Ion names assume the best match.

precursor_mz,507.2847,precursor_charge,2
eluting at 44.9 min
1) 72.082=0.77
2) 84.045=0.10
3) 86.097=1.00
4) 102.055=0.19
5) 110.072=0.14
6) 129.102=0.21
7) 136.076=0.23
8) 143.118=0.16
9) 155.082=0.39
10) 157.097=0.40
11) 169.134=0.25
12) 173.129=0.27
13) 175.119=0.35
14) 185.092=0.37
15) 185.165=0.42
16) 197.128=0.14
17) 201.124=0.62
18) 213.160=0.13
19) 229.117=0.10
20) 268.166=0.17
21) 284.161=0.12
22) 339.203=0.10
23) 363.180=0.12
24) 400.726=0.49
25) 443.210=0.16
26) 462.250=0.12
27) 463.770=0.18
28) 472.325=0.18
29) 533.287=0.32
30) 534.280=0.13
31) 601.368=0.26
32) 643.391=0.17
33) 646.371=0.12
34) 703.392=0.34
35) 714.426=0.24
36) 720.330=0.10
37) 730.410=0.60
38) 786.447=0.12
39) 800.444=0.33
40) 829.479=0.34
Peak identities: 175.119 [y1 +R] | 472.325 [y4 +LLA] | 601.368 [y5 +E] | 730.410 [y6 +E] | 829.479 [y7 +V] | 463.770 [y8^2+ +P] | 185.092 [b2 +SP] | 284.161 [b3 +V] | 157.097 [a2] | 169.134 [internal PV-CO] | 197.128 [internal PV] | 201.124 [internal VE-CO] | 229.117 [internal VE] | 72.082 [imm V] | 84.045 [imm E-H2O] | 86.097 [imm L/I] | 102.055 [imm E]
Candidate sequences:
1) SPVEELLAR 0.99
Calculated mass: 1012.5553 Da
Mass error: -0.5 ppm
Matched intensity: 55%
Bond coverage: 6 of 8
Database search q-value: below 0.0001
From protein: Uncharacterized protein (FRAAL6704, Q0RB61)
Location: 236-244
Organism: Frankia alni
Neutral mass: 1012.555 Da
Probably co-isolated: VLPGIAVGMR/2 at m/z 506.80, with 213.160 [b2] | 363.180 [y3] | 462.250 [y4] | 533.287 [y5] | 646.371 [y6] | 703.392 [y7] | 800.444 [y8]

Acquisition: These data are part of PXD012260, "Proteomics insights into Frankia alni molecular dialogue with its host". The sample material stems from Frankia alni ACN14a. The sample: strain: ACN14a. Digestion protease: trypsin. Source instrument: Q Exactive.